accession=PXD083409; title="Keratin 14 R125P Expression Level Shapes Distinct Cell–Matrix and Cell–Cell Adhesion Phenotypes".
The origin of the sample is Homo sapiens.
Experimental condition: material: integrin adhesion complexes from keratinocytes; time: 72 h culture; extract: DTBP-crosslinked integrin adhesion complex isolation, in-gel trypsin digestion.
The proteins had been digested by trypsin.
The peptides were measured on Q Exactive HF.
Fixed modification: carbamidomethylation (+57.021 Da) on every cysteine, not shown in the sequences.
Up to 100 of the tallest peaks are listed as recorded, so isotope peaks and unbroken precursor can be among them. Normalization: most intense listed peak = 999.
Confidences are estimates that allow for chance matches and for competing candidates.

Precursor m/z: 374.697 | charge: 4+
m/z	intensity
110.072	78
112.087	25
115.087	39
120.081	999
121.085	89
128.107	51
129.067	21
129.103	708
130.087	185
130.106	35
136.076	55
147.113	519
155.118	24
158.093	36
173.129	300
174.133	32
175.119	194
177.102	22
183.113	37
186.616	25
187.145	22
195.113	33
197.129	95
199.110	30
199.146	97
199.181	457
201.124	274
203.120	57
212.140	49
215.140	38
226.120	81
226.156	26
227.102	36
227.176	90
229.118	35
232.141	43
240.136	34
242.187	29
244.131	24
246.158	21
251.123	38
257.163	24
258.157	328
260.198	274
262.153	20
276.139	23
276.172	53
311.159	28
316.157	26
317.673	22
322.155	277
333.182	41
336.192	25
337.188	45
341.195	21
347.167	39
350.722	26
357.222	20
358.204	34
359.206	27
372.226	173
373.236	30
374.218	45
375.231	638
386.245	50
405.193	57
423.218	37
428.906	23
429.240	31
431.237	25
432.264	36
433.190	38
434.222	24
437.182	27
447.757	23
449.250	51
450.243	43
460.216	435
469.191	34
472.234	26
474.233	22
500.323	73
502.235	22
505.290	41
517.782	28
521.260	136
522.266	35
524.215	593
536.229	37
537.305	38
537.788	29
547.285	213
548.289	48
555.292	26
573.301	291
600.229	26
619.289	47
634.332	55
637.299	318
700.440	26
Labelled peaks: 147.11 y1 +K, 372.23 y3 +PQ, 186.62 y3++, 500.32 y4 +K, 700.44 y6 +SI, 350.72 y6++, 450.24 y11+++, 276.17 b2 +FK, 129.10 y1-H2O, 130.09 y1-NH3, 257.16 y2-H2O, 258.16 b2-H2O, 405.19 b3-H2O, 433.19 b7-H2O++, 502.24 internal KM(ox)PE, 120.08 immonium F, 121.09 immonium F iso1, 130.11 y1-H2O iso1
Possible sequences:
#1 FKM(ox)PEM(ox)SIKPQK (near certain)
PTMs: oxidation on M3 and oxidation on M6
Explained intensity: 33%
Cleavages seen: 6 of 11
Protein match: Neuroblast differentiation-associated protein AHNAK (AHNAK, Q09666)
Species: Homo sapiens
Neutral mass: 1494.759 Da
Residues the ladder does not order: M3-M6, S7-I8, P10-Q11